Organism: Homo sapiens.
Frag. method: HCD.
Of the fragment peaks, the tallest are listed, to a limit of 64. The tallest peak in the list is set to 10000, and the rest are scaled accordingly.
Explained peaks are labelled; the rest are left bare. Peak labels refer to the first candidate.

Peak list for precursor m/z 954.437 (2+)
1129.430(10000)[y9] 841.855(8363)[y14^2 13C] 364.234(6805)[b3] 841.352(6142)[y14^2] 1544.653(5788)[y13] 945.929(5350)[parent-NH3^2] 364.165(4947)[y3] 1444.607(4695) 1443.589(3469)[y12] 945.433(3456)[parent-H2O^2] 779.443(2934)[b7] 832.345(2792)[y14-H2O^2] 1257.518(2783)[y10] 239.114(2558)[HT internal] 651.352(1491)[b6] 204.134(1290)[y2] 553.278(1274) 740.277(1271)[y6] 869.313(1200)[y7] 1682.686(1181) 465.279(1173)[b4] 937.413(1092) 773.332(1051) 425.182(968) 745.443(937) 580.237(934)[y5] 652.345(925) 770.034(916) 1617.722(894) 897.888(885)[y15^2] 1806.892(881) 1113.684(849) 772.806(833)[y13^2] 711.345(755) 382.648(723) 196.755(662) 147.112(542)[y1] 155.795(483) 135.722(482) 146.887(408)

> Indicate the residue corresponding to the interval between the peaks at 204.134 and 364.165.
Gap 160.031: cysteine (C) with carbamidomethylation, residue mass 160.031.

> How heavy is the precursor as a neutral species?
Neutral mass = 2 × (m/z − 1.00728) = 1906.859 Da.

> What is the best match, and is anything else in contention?
IIHTGEKPYEC[Carbamidomethyl]SEC[Carbamidomethyl]GK [0.99]

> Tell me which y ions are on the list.
y1, y2, y3, y5, y6, y7, y9, y10, y12, y13, y14 and y15.

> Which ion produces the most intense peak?
At m/z 1129.430 the ion is y9, which denotes the last 9 residues (PYECSECGK), charge 1+.

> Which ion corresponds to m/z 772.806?
The peak at m/z 772.806 comes from y13^2, that is, the last 13 residues (TGEKPYECSECGK), charge 2+.

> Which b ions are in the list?
b3, b4, b6 and b7.